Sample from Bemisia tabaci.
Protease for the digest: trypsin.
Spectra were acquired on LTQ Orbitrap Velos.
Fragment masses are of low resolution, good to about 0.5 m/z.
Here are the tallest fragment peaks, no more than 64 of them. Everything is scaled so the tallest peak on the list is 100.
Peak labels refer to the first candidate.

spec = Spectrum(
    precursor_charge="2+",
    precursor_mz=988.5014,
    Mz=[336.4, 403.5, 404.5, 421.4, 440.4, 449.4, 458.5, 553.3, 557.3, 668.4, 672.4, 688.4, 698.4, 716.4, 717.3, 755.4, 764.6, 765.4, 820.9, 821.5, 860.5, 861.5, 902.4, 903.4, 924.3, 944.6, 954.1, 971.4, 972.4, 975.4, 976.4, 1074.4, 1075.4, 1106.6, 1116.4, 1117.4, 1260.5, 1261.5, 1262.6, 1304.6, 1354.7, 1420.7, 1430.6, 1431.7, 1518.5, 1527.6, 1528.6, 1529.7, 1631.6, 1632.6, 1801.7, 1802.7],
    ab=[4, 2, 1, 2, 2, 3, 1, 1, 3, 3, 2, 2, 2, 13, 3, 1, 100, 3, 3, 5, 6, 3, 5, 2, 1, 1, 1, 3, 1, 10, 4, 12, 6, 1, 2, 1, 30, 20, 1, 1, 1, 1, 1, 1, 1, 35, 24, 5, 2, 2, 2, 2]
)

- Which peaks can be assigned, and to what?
  * 557.3 = y_5
* 672.4 = y_6 +D
* 860.5 = y_8 +GM
* 975.4 = y_9 +D
* 1074.4 = y_10 +V
* 1260.5 = y_11 +W
* 1527.6 = y_14 +PGI
* 764.6 = y_14++
* 820.9 = y_15++ +I
* 716.4 = b_7
* 1116.4 = b_10 +WVD
* 1304.6 = b_12 +GM
* 1631.6 = b_15 +DVL
* 717.3 = b_7 iso1
* 861.5 = y_8 iso1
* 976.4 = y_9 iso1
* 1075.4 = y_10 iso1
* 1117.4 = b_10 iso1
* 1261.5 = y_11 iso1
* 1528.6 = y_14 iso1
* 1632.6 = b_15 iso1

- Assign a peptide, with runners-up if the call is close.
  1. GDYIPGIWVDGMDVLAVR, 99%

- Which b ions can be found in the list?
  b7, b10, b12 and b15.

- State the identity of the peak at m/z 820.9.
  m/z 820.9 represents y_15++, namely the last 15 residues (IPGIWVDGMDVLAVR), charge 2+.

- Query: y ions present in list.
  y5, y6, y8, y9, y10, y11, y14 and y15.

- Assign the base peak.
  m/z 764.6 is due to y_14++, that is, the last 14 residues (PGIWVDGMDVLAVR), charge 2+.